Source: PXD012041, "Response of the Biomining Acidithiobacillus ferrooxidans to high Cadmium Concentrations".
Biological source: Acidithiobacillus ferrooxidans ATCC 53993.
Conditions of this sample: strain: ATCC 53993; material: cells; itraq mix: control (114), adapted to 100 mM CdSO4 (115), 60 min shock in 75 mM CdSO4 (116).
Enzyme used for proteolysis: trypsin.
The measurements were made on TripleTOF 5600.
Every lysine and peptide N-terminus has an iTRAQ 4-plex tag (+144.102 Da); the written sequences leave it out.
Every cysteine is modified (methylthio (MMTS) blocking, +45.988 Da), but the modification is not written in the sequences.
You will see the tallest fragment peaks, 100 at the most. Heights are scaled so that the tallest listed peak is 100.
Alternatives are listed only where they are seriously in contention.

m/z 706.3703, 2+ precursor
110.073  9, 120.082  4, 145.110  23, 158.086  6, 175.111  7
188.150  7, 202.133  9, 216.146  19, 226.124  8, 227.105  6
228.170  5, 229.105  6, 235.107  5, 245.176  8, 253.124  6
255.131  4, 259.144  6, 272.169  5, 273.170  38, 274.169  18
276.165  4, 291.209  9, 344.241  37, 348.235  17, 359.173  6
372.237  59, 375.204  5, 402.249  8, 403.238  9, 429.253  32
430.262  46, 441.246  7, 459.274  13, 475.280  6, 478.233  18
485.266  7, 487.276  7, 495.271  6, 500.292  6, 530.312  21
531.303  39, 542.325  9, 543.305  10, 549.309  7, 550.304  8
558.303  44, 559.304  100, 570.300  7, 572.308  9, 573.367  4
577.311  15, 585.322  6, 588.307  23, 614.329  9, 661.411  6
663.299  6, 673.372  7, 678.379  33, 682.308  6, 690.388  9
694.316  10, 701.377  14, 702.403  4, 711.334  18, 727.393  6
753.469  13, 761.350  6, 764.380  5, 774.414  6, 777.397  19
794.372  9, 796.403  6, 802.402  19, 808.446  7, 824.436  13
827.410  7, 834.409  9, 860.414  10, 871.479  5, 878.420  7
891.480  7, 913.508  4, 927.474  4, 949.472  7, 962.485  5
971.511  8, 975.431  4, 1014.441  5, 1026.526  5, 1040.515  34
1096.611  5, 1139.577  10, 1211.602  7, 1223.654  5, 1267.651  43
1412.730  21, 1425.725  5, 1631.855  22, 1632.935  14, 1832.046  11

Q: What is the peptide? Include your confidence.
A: GAVSELPEFYR
Probability correct: 99%
Other candidates: none close

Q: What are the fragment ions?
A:
y5	711.334
y6	824.436
y8	1040.515
y9	1139.577
y9++	570.300
b1	202.133
b2	273.170
b3	372.237
b4	459.274
b5	588.307
b8	927.474
y5-NH3	694.316
a2	245.176
a3	344.241
imm(F)	120.082
intact tag	145.110

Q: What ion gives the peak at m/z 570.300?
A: The ion observed at m/z 570.300 is y9++. It represents the last 9 residues (VSELPEFYR), charge 2+.

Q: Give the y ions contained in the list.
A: y5, y6, y8 and y9.

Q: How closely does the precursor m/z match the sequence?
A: The m/z calculates to 706.3705, so the error is -0.3 ppm.